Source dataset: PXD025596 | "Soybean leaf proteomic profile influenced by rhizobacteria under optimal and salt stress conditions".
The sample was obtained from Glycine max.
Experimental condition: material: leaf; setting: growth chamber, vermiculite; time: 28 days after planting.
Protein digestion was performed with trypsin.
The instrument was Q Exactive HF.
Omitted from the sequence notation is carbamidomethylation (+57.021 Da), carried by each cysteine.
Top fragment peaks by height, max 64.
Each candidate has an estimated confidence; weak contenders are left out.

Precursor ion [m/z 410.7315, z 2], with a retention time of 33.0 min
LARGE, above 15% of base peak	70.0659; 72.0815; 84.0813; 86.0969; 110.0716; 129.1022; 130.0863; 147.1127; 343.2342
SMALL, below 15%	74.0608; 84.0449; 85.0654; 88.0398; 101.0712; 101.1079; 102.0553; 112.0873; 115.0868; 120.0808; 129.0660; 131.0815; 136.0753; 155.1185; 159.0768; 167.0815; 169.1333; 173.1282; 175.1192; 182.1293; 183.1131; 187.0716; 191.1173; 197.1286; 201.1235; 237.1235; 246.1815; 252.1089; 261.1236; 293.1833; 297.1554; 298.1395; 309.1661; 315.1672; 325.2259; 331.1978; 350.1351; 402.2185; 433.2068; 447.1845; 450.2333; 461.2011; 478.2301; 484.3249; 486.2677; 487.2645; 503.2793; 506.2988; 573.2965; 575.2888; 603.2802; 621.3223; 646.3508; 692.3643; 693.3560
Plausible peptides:
#1 KADYPVK, 99%
Formula: C38H61N9O11 | Calculated monoisotopic mass: 819.4491 Da | Precursor error: -0.7 ppm | Intensity explained: 77% | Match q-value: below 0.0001 | Protein: MD-2-related lipid-recognition domain-containing protein (LOC100500058, C6SZX0) | Protein positions: 37-43 | Residues the ladder does not order: none
Ions assigned: 147.1127: y(1), 246.1815: y(2), 343.2342: y(3), 506.2988: y(4), 621.3223: y(5), 692.3643: y(6), 315.1672: b(3), 478.2301: b(4), 575.2888: b(5), 129.1022: y(1)-H2O, 130.0863: y(1)-NH3, 325.2259: y(3)-H2O, 182.1293: b(2)-H2O, 183.1131: b(2)-NH3, 297.1554: b(3)-H2O, 298.1395: b(3)-NH3, 461.2011: b(4)-NH3, 101.1079: a(1), 450.2333: a(4), 402.2185: parent-NH3++, 159.0768: int. AD-CO, 169.1333: int. PV-CO, 187.0716: int. AD, 197.1286: int. PV, 261.1236: int. YP, 350.1351: int. ADY, 447.1845: int. ADYP, 70.0659: imm. P, 72.0815: imm. V, 84.0813: imm. K-NH3, 88.0398: imm. D, 136.0753: imm. Y